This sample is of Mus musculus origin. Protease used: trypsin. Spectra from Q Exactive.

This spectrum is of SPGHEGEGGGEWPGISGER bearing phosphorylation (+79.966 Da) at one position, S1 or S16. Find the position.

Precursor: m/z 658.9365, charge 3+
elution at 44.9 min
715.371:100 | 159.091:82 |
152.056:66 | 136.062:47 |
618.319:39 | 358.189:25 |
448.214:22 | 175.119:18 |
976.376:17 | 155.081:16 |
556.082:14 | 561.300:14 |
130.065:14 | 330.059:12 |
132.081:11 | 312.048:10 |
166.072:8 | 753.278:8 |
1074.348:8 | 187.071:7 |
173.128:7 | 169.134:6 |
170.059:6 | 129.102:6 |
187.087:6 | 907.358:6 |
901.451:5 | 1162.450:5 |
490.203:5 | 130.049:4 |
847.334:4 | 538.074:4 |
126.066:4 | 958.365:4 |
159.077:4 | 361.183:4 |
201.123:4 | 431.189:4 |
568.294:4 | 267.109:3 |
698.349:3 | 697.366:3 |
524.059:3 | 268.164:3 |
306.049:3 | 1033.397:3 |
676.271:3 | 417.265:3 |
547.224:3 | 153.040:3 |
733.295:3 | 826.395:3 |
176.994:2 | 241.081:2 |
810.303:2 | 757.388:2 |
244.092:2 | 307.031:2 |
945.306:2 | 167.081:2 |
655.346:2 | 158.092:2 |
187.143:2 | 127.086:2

The ions y7++ at 358.189, y6 at 618.319 and y7 at 715.371 fit S1 and not S16. Site = S1; peptide = S(+79.97)PGHEGEGGGEWPGISGER.

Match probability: 99%
Ion assignments:
mz,ion
175.119,y1
361.183,y3
448.214,y4
561.300,y5
618.319,y6
715.371,y7
358.189,y7++
901.451,y8
945.306,b10
1074.348,b11
158.092,y1-NH3
431.189,y4-NH3
697.366,y7-H2O
698.349,y7-NH3
167.081,b2-H3PO4
490.203,b5-H3PO4
547.224,b6-H3PO4
676.271,b7-H3PO4
733.295,b8-H3PO4
847.334,b10-H3PO4
976.376,b11-H3PO4
1162.450,b12-H3PO4
127.086,int(PG-CO)
155.081,int(PG)
159.077,int(EG-CO)
173.128,int(IS-CO)
187.071,int(EG)
201.123,int(IS)
244.092,int(GEG)
267.109,int(HE)
268.164,int(PGI)
159.091,immonium W